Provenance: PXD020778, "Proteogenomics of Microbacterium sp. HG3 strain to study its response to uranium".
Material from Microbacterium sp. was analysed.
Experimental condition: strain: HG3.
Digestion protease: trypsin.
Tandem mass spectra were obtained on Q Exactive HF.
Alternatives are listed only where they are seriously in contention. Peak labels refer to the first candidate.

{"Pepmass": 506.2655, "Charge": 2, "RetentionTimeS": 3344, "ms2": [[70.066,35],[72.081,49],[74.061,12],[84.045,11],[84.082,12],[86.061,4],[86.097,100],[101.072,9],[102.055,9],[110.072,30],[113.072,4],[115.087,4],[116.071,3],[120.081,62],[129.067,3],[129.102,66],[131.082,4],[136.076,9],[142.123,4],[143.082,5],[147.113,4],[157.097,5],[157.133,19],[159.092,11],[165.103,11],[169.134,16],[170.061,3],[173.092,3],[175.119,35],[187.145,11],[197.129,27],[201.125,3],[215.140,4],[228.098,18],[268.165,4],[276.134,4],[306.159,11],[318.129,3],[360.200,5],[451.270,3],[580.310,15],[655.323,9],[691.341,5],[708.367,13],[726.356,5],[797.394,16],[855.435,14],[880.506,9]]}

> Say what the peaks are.
L/I immonium (86.097) | a2 (129.102) | F immonium (120.081) | V immonium (72.081) | y1 (175.119) | y4 (580.310) | y6 (855.435) | y5 (708.367) | E-H2O immonium (84.045) | Q immonium (101.072) | Y immonium (136.076) | E immonium (102.055) | y5-NH3 (691.341) | b2 (157.097) | internal FQ (276.134) | y3 (451.270)

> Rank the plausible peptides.
1. GVFQELYR 0.98

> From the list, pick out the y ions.
y1, y3, y4, y5 and y6.

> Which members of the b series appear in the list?
b2.

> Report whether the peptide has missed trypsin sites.
It has none.